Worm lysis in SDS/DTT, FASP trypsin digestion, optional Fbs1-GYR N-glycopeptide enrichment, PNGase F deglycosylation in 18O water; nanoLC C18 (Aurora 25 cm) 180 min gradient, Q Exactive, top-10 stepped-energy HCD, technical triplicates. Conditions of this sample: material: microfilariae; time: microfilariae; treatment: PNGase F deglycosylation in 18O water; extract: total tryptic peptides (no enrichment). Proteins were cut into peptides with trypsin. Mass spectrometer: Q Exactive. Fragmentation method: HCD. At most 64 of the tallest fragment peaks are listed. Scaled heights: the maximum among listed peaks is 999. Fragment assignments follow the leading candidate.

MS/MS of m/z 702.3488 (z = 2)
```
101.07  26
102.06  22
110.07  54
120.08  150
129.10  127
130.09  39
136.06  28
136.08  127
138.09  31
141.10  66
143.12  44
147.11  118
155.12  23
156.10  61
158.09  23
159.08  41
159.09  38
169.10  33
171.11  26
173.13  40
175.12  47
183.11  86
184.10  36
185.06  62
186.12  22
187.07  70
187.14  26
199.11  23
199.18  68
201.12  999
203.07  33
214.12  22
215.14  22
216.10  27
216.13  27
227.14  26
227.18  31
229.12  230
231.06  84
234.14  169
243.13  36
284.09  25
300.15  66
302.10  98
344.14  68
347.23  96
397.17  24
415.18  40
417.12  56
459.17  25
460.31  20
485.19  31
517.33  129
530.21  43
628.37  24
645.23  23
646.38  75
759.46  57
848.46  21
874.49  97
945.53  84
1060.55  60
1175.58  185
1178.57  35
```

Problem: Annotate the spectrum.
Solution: 147.11 -> y1 +K; 234.14 -> y2 +S; 347.23 -> y3 +L; 460.31 -> y4 +L; 517.33 -> y5 +G; 646.38 -> y6 +E; 759.46 -> y7 +L; 874.49 -> y8 +D; 945.53 -> y9 +A; 1060.55 -> y10 +D; 1175.58 -> y11 +D; 229.12 -> b2 +DL; 344.14 -> b3 +D; 459.17 -> b4 +D; 530.21 -> b5 +A; 645.23 -> b6 +D; 129.10 -> y1-H2O; 130.09 -> y1-NH3; 216.13 -> y2-H2O; 628.37 -> y6-H2O; 201.12 -> a2; 143.12 -> GL-CO internal; 159.08 -> DA-CO internal; 171.11 -> GL internal; 187.07 -> DA internal; 199.18 -> LL-CO internal; 203.07 -> DD-CO internal; 215.14 -> LE-CO internal; 227.18 -> LL internal; 231.06 -> DD internal; 243.13 -> LE internal; 300.15 -> ADL internal; 302.10 -> DDA internal; 415.18 -> LDDA internal; 417.12 -> DDAD internal; 102.06 -> imm E

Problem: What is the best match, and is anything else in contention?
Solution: DLDDADLEGLLSK [0.99]

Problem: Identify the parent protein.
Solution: BMA-UNC-94 (bma-unc-94, A0A0I9R383), residues 37 to 49.